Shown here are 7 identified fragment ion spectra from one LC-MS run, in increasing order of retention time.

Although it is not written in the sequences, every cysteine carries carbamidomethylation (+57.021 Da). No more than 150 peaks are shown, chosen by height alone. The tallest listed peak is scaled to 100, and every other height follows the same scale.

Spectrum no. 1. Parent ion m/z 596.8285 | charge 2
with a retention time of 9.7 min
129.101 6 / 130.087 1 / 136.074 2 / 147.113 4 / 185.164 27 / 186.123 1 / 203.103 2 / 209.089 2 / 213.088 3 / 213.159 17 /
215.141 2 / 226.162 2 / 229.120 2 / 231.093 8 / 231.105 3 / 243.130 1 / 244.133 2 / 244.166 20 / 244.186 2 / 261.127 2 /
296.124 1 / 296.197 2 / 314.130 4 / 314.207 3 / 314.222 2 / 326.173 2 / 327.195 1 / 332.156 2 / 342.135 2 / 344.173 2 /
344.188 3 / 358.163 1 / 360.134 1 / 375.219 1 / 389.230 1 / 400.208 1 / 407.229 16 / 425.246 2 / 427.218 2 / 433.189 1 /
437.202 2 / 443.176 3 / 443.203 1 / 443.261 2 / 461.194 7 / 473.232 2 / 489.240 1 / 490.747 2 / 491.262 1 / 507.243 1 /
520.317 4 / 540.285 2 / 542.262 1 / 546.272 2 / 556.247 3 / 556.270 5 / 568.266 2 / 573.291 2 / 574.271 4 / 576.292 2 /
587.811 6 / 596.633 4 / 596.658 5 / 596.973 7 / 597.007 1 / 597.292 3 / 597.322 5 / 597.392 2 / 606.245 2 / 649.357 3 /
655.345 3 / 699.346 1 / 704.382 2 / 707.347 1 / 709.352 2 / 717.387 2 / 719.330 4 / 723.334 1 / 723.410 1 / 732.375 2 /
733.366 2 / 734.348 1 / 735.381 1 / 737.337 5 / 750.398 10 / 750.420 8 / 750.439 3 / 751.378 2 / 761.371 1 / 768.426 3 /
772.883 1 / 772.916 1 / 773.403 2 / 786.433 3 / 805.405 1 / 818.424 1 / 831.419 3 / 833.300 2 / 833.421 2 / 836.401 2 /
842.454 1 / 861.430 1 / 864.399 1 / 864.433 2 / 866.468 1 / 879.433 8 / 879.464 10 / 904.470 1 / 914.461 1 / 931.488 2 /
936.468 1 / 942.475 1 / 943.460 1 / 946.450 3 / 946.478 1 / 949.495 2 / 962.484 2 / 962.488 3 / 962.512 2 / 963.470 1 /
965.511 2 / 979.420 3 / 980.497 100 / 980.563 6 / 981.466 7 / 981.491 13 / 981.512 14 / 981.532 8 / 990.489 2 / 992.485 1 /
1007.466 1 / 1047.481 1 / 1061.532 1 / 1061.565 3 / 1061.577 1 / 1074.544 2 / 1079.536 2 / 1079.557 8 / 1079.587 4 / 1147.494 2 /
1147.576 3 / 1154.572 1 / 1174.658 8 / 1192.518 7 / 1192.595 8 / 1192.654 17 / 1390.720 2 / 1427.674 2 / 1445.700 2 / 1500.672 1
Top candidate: IVTETEIYPK (confidence 99%)
Calculated mass: 1191.6387 Da; Error: +3.1 ppm
Marked peaks: y1-H2O (129.101); y1-NH3 (130.087); immonium Y (136.074); y1 (147.113); a2 (185.164); b2 (213.159); y2 (244.166); b3-H2O (296.197); b3 (314.207); y3 (407.229); b4-H2O (425.246); y8^2+ (490.747); TEIY internal (507.243); y4 (520.317); y9^2+ (540.285); prec-H2O^2+ (587.811); y5 (649.357); y6-NH3 (733.366); y6 (750.398); b7-H2O (768.426); b7 (786.433); y7-H2O (861.430); y7 (879.433); b8-H2O (931.488); b8 (949.495); y8-H2O (962.484); y8-NH3 (963.470); y8 (980.497); y9-H2O (1061.565); y9 (1079.557); prec (1192.654)

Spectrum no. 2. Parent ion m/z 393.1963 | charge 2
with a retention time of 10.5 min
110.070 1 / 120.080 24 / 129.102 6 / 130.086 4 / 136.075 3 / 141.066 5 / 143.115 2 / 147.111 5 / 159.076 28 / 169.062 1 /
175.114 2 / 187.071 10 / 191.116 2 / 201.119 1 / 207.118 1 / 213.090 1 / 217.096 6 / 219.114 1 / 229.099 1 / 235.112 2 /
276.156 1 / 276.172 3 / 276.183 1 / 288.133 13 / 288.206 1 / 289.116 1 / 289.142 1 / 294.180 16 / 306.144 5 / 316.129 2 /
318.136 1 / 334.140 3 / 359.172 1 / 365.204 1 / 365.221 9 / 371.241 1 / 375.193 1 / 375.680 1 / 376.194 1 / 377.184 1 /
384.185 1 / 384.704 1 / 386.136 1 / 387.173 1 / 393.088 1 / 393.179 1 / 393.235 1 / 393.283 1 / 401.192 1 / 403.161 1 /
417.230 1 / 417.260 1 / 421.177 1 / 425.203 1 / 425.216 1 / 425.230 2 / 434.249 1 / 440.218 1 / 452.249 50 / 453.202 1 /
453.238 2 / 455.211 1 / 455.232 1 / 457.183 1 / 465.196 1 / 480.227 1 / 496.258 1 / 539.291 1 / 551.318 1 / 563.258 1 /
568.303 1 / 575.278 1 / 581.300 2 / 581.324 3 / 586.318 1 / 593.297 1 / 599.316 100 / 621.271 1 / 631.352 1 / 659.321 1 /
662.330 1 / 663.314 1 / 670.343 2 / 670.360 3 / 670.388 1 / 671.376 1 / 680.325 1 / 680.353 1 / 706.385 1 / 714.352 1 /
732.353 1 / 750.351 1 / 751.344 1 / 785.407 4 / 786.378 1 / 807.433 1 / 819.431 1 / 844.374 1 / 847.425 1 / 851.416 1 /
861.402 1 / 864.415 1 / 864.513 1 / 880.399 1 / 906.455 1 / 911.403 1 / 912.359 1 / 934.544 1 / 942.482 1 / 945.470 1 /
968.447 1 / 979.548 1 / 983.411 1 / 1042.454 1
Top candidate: DAFSAFK (confidence 99%)
Calculated mass: 784.3756 Da; Error: +3.2 ppm
Marked peaks: immonium F (120.080); y1-H2O (129.102); y1-NH3 (130.086); y1 (147.111); a2 (159.076); b2-H2O (169.062); b2 (187.071); AF-CO internal (191.116); AF internal (219.114); y2-H2O (276.172); y2 (294.180); a3 (306.144); b3-H2O (316.129); b3 (334.140); y3 (365.221); AFSA internal (377.184); prec-H2O^2+ (384.185); a4 (393.179); b4-H2O (403.161); b4 (421.177); y4 (452.249); y5-H2O (581.300); y5 (599.316); b6-H2O (621.271); y6 (670.360)

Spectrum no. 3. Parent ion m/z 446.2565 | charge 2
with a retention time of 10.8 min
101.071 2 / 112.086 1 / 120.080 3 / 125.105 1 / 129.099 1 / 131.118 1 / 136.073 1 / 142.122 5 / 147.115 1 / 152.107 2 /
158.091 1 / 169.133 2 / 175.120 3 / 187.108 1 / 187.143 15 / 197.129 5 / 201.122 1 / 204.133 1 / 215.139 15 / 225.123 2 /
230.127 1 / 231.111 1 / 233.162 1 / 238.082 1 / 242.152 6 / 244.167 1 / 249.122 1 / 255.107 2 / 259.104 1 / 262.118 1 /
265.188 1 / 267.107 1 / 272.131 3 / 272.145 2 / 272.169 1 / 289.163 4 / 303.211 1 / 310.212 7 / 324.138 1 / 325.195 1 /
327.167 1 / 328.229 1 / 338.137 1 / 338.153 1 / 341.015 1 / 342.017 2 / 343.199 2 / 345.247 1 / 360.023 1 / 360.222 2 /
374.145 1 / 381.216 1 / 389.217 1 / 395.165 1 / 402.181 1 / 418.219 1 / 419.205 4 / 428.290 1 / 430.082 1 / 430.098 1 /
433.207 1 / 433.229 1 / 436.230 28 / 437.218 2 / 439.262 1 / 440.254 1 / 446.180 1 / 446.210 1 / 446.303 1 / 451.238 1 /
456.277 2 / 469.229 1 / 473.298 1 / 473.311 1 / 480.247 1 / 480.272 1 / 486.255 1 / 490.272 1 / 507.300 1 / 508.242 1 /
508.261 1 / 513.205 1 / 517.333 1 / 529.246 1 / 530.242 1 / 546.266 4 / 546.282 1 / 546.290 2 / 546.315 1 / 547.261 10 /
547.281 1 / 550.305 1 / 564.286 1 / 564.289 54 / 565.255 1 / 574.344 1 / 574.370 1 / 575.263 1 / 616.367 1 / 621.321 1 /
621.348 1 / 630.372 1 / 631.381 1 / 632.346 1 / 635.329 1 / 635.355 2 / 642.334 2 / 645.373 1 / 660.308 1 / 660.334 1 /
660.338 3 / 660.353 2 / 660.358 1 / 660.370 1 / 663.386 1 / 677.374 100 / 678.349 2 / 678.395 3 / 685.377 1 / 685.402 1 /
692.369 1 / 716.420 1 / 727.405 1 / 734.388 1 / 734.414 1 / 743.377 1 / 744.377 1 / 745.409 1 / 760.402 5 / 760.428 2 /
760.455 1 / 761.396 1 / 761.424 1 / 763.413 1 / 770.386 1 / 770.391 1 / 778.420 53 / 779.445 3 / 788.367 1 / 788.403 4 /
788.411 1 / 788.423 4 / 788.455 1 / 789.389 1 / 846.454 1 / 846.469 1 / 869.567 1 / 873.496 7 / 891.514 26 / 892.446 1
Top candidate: LTLQFNR (confidence 99%)
Calculated mass: 890.4974 Da; Error: +1.2 ppm
Marked peaks: immonium Q (101.071); immonium R-NH3 (112.086); immonium F (120.080); y1-NH3 (158.091); y1 (175.120); a2 (187.143); b2-H2O (197.129); b2 (215.139); LQ internal (242.152); FN internal (262.118); y2 (289.163); b3-H2O (310.212); TLQ internal (343.199); LQF internal (389.217); y3-H2O (418.219); y3-NH3 (419.205); y3 (436.230); b4 (456.277); y4-H2O (546.282); y4-NH3 (547.261); y4 (564.289); y5-NH3 (660.353); y5 (677.374); y6-H2O (760.402); y6-NH3 (761.396); y6 (778.420)

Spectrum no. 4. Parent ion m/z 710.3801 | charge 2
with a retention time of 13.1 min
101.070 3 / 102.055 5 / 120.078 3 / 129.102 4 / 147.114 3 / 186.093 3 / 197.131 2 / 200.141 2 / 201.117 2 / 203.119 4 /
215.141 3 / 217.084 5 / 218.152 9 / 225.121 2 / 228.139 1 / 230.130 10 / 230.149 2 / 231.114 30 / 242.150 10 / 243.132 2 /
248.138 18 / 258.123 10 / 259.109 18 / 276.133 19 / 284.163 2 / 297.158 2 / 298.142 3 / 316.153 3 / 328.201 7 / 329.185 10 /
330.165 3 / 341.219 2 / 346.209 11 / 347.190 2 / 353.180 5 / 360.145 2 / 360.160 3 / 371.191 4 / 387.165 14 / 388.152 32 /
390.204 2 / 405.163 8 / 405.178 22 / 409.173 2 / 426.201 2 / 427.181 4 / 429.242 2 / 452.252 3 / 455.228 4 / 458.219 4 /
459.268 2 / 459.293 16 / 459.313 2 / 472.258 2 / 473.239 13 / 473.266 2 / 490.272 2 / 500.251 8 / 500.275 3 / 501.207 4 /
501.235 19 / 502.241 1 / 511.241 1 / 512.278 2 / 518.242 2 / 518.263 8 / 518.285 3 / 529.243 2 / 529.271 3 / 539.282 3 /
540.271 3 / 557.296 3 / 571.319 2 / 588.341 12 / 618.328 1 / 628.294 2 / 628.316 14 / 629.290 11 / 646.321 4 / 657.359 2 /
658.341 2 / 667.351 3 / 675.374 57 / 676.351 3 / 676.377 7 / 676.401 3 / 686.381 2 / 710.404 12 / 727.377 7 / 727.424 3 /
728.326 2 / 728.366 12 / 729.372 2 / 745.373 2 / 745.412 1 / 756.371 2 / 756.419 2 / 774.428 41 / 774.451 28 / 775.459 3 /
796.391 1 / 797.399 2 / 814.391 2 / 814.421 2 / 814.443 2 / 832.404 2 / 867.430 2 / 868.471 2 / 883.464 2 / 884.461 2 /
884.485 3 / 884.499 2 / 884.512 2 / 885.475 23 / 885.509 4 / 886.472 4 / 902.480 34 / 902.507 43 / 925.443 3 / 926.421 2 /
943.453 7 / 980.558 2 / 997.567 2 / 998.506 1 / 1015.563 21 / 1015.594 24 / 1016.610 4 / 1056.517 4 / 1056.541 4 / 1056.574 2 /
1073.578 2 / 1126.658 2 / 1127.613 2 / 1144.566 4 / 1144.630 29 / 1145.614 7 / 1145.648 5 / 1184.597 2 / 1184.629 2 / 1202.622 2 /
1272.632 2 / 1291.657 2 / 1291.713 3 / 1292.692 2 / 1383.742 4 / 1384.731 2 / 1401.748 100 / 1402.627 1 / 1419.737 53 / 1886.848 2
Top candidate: QFEIQVSELQAK (confidence 99%)
Calculated mass: 1418.7405 Da; Error: +3.6 ppm
Marked peaks: a1 (101.070); immonium E (102.055); y1-H2O (129.102); y1 (147.114); y2-H2O (200.141); EI-CO internal (215.141); SE internal (217.084); y2 (218.152); IQ internal (242.150); EI internal (243.132); a2 (248.138); b2-H2O (258.123); b2-NH3 (259.109); b2 (276.133); VSE-H2O internal (298.142); VSE internal (316.153); y3-H2O (328.201); y3-NH3 (329.185); SEL internal (330.165); IQV internal (341.219); y3 (346.209); EIQ-H2O internal (353.180); EIQ internal (371.191); b3-H2O (387.165); b3-NH3 (388.152); FEI internal (390.204); b3 (405.178); y4 (459.293); b4-H2O (500.251); b4-NH3 (501.235); b4-NH3 isotope (502.241); b4 (518.263); y5-NH3 (571.319); y5 (588.341); a5 (618.328); b5-H2O (628.316); b5-NH3 (629.290); b5 (646.321); y6-H2O (657.359); y6-NH3 (658.341); y6 (675.374); y6 isotope (676.377); b6-H2O (727.377); b6-NH3 (728.366); b6-NH3 isotope (729.372); b6 (745.373); y7-H2O (756.419); y7 (774.428); b7-H2O (814.421); y8-H2O (884.485); y8-NH3 (885.475); y8-NH3 isotope (886.472); y8 (902.507); b8-H2O (943.453); y9-H2O (997.567); y9 (1015.563); b9-H2O (1056.541); y10-NH3 (1127.613); y10 (1144.630); b10-H2O (1184.597); b10 (1202.622); y11 (1291.713)

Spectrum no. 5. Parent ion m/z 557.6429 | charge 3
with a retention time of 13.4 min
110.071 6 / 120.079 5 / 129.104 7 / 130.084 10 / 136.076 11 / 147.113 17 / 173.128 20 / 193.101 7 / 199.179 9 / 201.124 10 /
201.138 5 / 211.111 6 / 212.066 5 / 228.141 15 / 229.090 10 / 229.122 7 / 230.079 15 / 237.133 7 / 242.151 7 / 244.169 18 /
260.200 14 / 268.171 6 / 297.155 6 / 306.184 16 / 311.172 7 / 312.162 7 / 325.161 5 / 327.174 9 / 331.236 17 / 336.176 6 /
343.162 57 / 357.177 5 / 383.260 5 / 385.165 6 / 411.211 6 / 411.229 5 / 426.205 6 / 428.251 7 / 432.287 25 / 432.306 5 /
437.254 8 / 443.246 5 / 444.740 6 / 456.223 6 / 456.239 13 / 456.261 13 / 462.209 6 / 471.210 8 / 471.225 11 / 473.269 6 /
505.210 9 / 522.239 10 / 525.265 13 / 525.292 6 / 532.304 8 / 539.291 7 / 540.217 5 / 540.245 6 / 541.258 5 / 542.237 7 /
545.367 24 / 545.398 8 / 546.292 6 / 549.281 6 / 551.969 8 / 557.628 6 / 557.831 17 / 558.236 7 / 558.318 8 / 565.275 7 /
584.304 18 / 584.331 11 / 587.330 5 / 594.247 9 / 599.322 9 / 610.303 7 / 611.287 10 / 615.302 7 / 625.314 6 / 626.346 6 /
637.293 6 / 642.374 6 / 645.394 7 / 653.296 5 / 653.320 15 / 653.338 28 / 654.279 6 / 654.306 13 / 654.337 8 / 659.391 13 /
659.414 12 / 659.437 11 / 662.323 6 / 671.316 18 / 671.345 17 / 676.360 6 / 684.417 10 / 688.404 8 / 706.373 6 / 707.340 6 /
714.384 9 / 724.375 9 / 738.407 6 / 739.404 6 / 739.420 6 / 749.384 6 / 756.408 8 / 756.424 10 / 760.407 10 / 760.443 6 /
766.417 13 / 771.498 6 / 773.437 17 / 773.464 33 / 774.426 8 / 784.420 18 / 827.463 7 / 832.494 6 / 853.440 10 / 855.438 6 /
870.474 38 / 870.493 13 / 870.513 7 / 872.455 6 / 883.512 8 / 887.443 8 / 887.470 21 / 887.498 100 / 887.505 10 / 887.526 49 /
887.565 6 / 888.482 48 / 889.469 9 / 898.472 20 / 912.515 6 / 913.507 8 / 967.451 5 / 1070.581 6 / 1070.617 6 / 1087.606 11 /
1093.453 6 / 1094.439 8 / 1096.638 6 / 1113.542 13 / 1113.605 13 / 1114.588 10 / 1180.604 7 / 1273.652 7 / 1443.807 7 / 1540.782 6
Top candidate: INDLQSINNNLTAIK (confidence 99%)
Calculated mass: 1669.8999 Da; Error: +4.2 ppm
Marked peaks: y1-H2O (129.104); y1-NH3 (130.084); y1 (147.113); b2-NH3 (211.111); y2 (260.200); y3 (331.236); b3 (343.162); DLQ internal (357.177); a4 (428.251); y4 (432.287); INNN internal (456.223); b4 (456.239); NDLQ internal (471.225); y5 (545.367); prec-NH3^3+ (551.969); b5 (584.304); y11-H2O^2+ (599.322); y6-NH3 (642.374); b6-H2O (653.320); b6-NH3 (654.306); y6 (659.414); b6 (671.345); y7-NH3 (756.424); b7-H2O (766.417); y7 (773.464); b7 (784.420); y8-NH3 (870.474); y8 (887.498); b8 (898.472); y10-NH3 (1070.581); y10 (1087.606); y13 (1443.807); y14-NH3 (1540.782)

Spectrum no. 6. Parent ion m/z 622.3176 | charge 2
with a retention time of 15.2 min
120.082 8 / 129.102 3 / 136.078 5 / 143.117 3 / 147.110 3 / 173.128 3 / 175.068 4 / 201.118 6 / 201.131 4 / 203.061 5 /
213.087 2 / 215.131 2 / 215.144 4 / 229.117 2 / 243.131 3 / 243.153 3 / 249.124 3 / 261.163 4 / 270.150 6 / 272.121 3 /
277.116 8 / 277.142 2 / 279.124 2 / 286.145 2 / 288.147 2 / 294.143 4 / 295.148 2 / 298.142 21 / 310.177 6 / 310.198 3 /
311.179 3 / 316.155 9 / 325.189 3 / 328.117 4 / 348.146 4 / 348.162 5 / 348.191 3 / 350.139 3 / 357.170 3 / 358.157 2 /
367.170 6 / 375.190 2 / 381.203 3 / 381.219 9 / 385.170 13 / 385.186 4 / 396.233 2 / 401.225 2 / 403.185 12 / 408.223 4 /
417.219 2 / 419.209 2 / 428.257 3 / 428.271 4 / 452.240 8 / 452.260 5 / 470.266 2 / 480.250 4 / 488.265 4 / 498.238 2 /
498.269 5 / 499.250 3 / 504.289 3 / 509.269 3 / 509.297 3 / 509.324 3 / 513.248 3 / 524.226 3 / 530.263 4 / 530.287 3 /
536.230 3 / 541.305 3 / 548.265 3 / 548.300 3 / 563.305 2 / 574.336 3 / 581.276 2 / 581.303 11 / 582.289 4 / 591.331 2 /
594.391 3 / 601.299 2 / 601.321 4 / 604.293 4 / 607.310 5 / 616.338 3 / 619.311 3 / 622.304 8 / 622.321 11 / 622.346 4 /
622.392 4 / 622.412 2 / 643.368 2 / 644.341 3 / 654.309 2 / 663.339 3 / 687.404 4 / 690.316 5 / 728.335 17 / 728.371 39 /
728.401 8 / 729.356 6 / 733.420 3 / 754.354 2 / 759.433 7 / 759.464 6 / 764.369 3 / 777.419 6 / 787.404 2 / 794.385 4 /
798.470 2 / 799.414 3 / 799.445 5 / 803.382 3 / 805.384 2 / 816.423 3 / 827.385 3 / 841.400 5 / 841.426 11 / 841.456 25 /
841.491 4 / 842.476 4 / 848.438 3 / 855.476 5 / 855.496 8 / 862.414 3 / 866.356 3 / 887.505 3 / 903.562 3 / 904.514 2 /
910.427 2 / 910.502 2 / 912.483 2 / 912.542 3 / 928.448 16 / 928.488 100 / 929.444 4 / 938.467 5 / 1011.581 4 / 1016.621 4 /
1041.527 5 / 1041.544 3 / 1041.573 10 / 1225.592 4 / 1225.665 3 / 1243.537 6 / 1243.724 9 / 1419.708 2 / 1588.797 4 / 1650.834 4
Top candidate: DSLSLFEAAYK (confidence 99%)
Calculated mass: 1242.6132 Da; Error: +6.0 ppm; Organism: Strongyloides stercoralis
Marked peaks: immonium F (120.082); immonium Y (136.078); LF internal (261.163); b3-H2O (298.142); y2 (310.177); y2 isotope (311.179); b3 (316.155); FEA internal (348.162); a4 (375.190); y3 (381.219); b4-H2O (385.170); b4 (403.185); y4 (452.260); b5-H2O (498.269); y5 (581.303); prec^2+ (622.321); b6 (663.339); y6 (728.371); y7 (841.456); y8 (928.488); y9 (1041.573)

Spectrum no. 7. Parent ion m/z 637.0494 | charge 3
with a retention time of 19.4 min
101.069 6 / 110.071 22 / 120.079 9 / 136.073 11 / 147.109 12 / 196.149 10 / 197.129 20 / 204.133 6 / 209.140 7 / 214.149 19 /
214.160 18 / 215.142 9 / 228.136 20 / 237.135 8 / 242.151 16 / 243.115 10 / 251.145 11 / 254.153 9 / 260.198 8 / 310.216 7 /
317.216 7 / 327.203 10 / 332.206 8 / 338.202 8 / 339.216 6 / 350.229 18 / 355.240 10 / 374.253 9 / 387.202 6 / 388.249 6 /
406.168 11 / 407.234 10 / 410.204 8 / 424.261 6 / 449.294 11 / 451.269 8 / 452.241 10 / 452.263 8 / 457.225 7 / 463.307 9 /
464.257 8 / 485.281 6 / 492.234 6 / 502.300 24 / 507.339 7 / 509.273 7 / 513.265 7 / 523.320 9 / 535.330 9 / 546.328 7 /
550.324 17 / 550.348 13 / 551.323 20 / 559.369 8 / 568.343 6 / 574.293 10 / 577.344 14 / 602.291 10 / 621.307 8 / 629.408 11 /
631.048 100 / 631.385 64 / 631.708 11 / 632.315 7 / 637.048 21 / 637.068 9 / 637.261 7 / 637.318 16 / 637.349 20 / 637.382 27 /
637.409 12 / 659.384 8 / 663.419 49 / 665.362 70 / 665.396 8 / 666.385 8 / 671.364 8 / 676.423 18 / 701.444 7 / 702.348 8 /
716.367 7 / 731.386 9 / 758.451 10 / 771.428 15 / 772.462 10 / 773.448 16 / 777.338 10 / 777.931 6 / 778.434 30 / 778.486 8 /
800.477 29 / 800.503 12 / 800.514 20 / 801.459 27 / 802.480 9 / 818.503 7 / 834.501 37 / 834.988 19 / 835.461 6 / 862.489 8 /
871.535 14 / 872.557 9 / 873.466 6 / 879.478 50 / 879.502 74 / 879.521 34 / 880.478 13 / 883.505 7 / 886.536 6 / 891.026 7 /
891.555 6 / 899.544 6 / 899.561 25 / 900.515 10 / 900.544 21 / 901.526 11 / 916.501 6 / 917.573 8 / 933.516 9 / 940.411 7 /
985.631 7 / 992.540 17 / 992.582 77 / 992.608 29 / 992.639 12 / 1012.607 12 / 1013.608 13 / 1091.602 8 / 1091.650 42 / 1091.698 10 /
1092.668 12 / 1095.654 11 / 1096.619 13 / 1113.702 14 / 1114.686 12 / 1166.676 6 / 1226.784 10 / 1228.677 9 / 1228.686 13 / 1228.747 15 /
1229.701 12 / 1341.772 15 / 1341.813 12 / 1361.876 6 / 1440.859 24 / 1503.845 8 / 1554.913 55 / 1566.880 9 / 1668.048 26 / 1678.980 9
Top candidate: QLLNVLHVITLYNQIK (confidence 99%)
Calculated mass: 1908.1197 Da; Error: +3.5 ppm
Marked peaks: immonium H (110.071); immonium Y (136.073); HV-CO internal (209.140); LN internal (228.136); HV internal (237.135); b2 (242.151); y2 (260.198); LNV internal (327.203); b3-NH3 (338.202); b3 (355.240); b4-H2O (451.269); LHVI internal (463.307); y4-NH3 (485.281); y4 (502.300); y9^2+ (546.328); b5-NH3 (551.323); b5 (568.343); prec-H2O^3+ (631.048); prec-H2O^3+ isotope (631.385); prec^3+ (637.048); b6-H2O (663.419); y5 (665.362); y6 (778.434); b7-H2O (800.477); b7-NH3 (801.459); b7 (818.503); y14^2+ (834.501); y7 (879.502); y15^2+ (891.026); b8-H2O (899.561); b8-NH3 (900.544); b8 (917.573); y8 (992.582); b9-NH3 (1013.608); y9 (1091.650); b10-H2O (1113.702); b10-NH3 (1114.686); b11-H2O (1226.784); y10 (1228.686); y11 (1341.772); y12 (1440.859); b13-H2O (1503.845); y13 (1554.913)

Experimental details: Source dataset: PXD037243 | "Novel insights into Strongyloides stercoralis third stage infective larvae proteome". The sample under study is from Strongyloides stercoralis. The study characterises the proteome of Strongyloides stercoralis infective third-stage larvae (iL3) cultured from the stool of an infected person. Identified proteins were annotated by GO and InterPro terms and screened for low homology and predicted B-cell epitopes to propose serodiagnostic candidates. There is no comparison between conditions. Conditions of this sample: material: infective third-stage larvae (iL3); time: 3 days agar plate culture; extract: RapiGest SF in TEAB lysate, tryptic digest. Protease for the digest: trypsin. Spectrometer: TripleTOF 5600.